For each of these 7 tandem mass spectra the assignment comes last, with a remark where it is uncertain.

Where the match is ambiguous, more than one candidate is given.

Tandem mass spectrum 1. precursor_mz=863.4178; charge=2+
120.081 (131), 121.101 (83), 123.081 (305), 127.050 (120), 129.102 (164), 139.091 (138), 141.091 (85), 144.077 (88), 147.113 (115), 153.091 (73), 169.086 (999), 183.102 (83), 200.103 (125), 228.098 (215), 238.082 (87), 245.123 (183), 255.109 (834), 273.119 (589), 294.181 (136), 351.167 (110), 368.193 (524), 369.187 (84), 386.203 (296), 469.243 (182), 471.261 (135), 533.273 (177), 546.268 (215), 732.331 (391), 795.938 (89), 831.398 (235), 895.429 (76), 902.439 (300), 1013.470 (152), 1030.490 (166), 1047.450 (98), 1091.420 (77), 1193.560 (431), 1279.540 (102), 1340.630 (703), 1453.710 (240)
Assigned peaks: y1+ = 147.113 | y2+ = 294.181 | y4+ = 546.268 | y6+ = 732.331 | y7+ = 831.398 | y8+ = 902.439 | y9+ = 1030.490 | y10+ = 1193.560 | y11+ = 1340.630 | y12+ = 1453.710 | b2+ = 273.119 | b3+ = 386.203 | b4+ = 533.273 | b7+ = 895.429 | y1-H2O+ = 129.102 | y9-NH3+ = 1013.470 | b2-H2O+ = 255.109 | b3-H2O+ = 368.193 | a1+ = 144.077 | a2+ = 245.123 | int(QA) = 200.103 | Imm-F = 120.081
ID: [+57.0215]-NTIFYQAVGEHDFK
Probability: 0.70
Precursor neutral mass: 1724.821 Da

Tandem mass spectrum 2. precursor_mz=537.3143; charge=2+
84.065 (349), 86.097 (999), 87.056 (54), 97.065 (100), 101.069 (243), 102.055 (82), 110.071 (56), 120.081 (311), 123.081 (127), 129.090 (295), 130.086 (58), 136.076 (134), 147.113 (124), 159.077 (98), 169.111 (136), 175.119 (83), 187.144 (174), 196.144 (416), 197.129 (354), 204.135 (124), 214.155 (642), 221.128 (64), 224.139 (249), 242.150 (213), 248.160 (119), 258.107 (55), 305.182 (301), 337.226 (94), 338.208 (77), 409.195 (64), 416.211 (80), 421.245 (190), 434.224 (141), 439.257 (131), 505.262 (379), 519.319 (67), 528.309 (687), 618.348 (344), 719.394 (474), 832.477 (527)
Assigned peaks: y1+ = 147.113 | y2+ = 248.160 | y3+ = 434.224 | y4+ = 505.262 | y5+ = 618.348 | y6+ = 719.394 | y7+ = 832.477 | b2+ = 242.150 | y1-NH3+ = 130.086 | y3-H2O+ = 416.211 | b2-H2O+ = 224.139 | b3-H2O+ = 337.226 | b3-NH3+ = 338.208 | b4-NH3+ = 439.257 | a2+ = 214.155 | p-H2O++ = 528.309 | int(AE[+57.0215]) = 258.107 | Imm-L/I = 86.097
ID: QILTLAE[+57.0215]TK
Probability: 0.65
Also possible: QILTLAETK[+57.0215] - 0.05
Positional isomers that this scan does not fully resolve.
Precursor neutral mass: 1072.614 Da

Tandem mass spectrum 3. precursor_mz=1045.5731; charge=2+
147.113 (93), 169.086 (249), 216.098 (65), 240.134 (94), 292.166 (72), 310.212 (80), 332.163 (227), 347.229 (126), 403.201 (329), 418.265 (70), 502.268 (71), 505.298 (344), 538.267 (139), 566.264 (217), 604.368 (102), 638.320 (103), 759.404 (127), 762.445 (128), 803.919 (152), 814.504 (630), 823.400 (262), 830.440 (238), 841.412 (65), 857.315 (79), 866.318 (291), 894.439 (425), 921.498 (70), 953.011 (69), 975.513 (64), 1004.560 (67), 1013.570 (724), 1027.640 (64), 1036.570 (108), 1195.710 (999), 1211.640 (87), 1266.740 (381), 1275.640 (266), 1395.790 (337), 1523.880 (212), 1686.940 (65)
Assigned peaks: y1+ = 147.113 | y3+ = 347.229 | y4+ = 418.265 | y5+ = 505.298 | y6+ = 604.368 | y8+ = 814.504 | y12+ = 1195.710 | y13+ = 1266.740 | y14+ = 1395.790 | y15+ = 1523.880 | y15++ = 762.445 | y16+ = 1686.940 | y18++ = 953.011 | b3+ = 332.163 | b4+ = 403.201 | b5+ = 566.264 | b7+ = 823.400 | b8+ = 894.439 | b12+ = 1275.640 | b12++ = 638.320 | b5-CH4SO+ = 502.268 | b7-CH4SO+ = 759.404 | b8-CH4SO+ = 830.440 | b12-CH4SO+ = 1211.640 | a5+ = 538.267 | int(APA) = 240.134 | int(YK) = 292.166 | int(VPL) = 310.212
ID: ALM[+15.9949]AYKEAPANVPLVSASIK via the M+1 peak
Probability: 0.99
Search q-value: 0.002; Precursor neutral mass: 2089.132 Da (M+1 peak); Residues whose order the peaks leave open: A1-L2, P9-V12, P13-L14, S18-I19

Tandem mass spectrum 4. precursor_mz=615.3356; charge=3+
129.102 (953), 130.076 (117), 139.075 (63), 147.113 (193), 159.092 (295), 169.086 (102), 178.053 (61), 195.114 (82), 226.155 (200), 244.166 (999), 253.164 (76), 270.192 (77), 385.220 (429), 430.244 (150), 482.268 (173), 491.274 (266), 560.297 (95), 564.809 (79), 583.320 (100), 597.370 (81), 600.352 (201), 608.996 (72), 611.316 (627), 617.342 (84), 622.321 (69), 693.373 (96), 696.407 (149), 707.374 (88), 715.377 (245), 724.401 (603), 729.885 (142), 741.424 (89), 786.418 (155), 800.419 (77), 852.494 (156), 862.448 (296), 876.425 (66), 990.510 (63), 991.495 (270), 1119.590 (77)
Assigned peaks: y1+ = 147.113 | y2+ = 244.166 | y3+ = 430.244 | y5+ = 600.352 | y6+ = 715.377 | y7+ = 862.448 | y8+ = 991.495 | y9+ = 1119.590 | y9++ = 560.297 | y12++ = 729.885 | b2+ = 270.192 | b3+ = 385.220 | b4+ = 482.268 | b5+ = 611.316 | b6+ = 724.401 | b7+ = 852.494 | b8++ = 491.274 | b9++ = 564.809 | b10++ = 622.321 | b12++ = 707.374 | b13++ = 800.419 | y1-H2O+ = 129.102 | y2-H2O+ = 226.155 | y5-NH3+ = 583.320 | b2-NH3+ = 253.164 | a6+ = 696.407 | p-H2O+++ = 608.996 | Imm-W = 159.092
ID: IRDPEIKEFN[+0.9840]GLWPK via the M+1 peak
Probability: 0.90
Precursor neutral mass: 1842.985 Da (M+1 peak); Residues whose order the peaks leave open: I1-R2, G11-L12

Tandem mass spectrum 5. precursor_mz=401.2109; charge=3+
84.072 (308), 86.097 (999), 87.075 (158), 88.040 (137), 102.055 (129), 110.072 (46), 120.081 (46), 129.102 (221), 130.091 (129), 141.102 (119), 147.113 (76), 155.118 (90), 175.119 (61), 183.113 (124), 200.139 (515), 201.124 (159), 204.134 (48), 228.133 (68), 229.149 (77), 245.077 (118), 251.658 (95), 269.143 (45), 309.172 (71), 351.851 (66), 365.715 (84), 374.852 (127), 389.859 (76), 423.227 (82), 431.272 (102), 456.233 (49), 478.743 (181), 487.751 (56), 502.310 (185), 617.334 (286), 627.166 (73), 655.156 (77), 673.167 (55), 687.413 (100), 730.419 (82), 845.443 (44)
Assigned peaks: none
ID: not identified
Precursor neutral mass: 1200.611 Da

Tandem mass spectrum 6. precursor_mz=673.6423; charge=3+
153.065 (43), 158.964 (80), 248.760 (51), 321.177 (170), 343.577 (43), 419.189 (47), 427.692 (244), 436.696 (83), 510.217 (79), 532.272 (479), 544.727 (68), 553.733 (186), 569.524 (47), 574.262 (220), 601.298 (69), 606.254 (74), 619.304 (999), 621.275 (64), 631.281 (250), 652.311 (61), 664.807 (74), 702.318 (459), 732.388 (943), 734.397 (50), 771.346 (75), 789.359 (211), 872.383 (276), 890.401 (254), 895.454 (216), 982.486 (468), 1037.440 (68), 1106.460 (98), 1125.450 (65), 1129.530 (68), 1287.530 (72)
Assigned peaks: y3+ = 321.177 | y5+ = 532.272 | y6+ = 619.304 | y7+ = 732.388 | y8+ = 895.454 | y9+ = 982.486 | y10+ = 1129.530 | b5+ = 574.262 | b6+ = 631.281 | b7+ = 702.318 | b8+ = 789.359 | b9+ = 890.401 | b10+ = 1037.440 | b12+ = 1287.530 | y6-H2O+ = 601.298 | b8-H2O+ = 771.346 | b9-H2O+ = 872.383 | b9-H2O++ = 436.696 | b10-H2O++ = 510.217 | b11-H2O+ = 1106.460 | b11-H2O++ = 553.733 | p-CH4SO+++ = 652.311
ID: RSQSN[+0.9840]GASTM[+15.9949]SYISPNSSK
Probability: 0.95
Protein match: Poly(A)-specific ribonuclease PARN (parn, Q90ZA1); Protein positions: 150-168; Species: Xenopus laevis; Precursor neutral mass: 2017.905 Da; Residues whose order the peaks leave open: R1-N5, P15-N16, S17-K19

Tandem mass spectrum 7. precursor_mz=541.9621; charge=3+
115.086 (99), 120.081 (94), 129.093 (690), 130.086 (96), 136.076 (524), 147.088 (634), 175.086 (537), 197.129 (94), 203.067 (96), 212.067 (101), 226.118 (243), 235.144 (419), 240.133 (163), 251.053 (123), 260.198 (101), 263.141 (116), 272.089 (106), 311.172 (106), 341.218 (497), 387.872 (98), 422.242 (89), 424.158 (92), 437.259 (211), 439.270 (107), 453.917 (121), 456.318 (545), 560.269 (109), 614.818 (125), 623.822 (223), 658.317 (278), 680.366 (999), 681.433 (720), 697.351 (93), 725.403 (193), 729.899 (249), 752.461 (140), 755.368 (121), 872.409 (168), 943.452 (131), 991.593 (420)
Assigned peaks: y2+ = 260.198 | y4+ = 456.318 | y6+ = 681.433 | y6++ = 341.218 | y7+ = 752.461 | y10+ = 991.593 | y14++ = 725.403 | b9+ = 872.409 | b10+ = 943.452 | y1-NH3+ = 130.086 | b3-H2O+ = 272.089 | int(PAA) = 240.133 | int(PAAA) = 311.172 | int(PQPV) = 422.242
ID: SSN[+0.9840]SQKPAAAPQPVIK
Probability: 0.80
Also possible: SSNSQ[+0.9840]KPAAAPQPVIK - 0.05
Positional isomers that this scan does not fully resolve.
Precursor neutral mass: 1622.864 Da

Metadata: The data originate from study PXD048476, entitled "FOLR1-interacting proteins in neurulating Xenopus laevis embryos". The biological source of the sample is Xenopus laevis. The sample was digested using trypsin. These spectra were measured on Q Exactive.